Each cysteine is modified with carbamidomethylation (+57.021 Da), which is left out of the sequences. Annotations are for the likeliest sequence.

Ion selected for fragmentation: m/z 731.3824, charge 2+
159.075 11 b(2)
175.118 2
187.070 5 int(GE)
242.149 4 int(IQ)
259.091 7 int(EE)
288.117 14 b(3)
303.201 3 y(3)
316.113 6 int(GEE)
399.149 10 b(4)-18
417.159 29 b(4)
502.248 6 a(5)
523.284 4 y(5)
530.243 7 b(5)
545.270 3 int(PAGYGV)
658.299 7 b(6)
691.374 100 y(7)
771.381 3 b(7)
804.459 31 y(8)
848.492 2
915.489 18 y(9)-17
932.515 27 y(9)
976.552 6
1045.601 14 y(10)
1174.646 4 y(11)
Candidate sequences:
* TGEEIQIPAGYGVK [99%]
Modifications: none
Formula: C65H104N16O22
Calculated monoisotopic mass: 1460.7511 Da
Measured neutral mass: 1460.750 Da
Order not shown by the fragments: T1-G2, P8-A9, G10-Y11, G12-K14

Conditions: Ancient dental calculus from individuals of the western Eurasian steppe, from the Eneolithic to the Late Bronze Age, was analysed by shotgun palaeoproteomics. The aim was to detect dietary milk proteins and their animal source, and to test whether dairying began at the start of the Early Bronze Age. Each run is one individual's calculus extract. Proteins were cut into peptides with trypsin. The spectra were recorded on Q Exactive HF.